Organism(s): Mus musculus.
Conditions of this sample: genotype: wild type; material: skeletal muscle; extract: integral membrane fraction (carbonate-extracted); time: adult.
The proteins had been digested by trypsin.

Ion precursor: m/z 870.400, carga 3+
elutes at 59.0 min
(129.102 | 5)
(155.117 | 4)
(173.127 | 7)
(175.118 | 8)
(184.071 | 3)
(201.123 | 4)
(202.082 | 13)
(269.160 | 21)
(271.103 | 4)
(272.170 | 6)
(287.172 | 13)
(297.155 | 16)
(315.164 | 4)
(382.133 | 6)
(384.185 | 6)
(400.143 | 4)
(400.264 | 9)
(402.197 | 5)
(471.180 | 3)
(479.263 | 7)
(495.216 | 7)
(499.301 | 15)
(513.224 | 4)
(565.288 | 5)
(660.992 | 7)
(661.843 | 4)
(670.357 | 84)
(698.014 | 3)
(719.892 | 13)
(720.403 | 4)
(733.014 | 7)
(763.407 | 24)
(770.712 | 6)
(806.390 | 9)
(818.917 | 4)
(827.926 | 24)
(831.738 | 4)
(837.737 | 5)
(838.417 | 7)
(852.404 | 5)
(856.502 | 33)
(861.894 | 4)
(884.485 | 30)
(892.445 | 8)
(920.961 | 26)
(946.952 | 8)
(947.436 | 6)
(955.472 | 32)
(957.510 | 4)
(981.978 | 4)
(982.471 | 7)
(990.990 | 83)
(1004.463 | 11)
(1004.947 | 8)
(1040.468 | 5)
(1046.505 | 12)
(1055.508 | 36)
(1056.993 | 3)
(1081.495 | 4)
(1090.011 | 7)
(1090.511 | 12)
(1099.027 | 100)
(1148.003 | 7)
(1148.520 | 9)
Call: GGSISEAS[Phospho]GEESVPLGDRGSQEKPR [secure]
Mods: phosphorylation on S8
Formula: C102H170N33O45P
Calculated monoisotopic mass: 2608.1766 Da
Intensity explained: 68%
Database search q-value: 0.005
Protein: Junctional sarcoplasmic reticulum protein 1 (Jsrp1, Q3MI48)
Location: 221-245
Measured neutral mass: 2608.178 Da
Assigned peaks: 173.127: int SI-CO | 175.118: y1 | 184.071: b3-H2O | 201.123: int SI | 202.082: b3 | 272.170: y2 | 287.172: a4 | 297.155: b4-H2O | 315.164: b4 | 384.185: b5-H2O | 400.264: y3 | 402.197: b5 | 479.263: y8++ | 513.224: b6-H2O | 565.288: y10++ | 661.843: y12-NH3++ | 670.357: y12++ | 719.892: y13++ | 763.407: y14++ | 818.917: y15-H2O++ | 827.926: y15++ | 837.737: p-H3PO4+++ | 892.445: y16++ | 920.961: y17++ | 955.472: y18-H3PO4++ | 957.510: y8 | 990.990: y19-H3PO4++ | 1004.463: y18++ | 1055.508: y9-NH3 | 1099.027: y21-H3PO4++ | 1148.003: y21++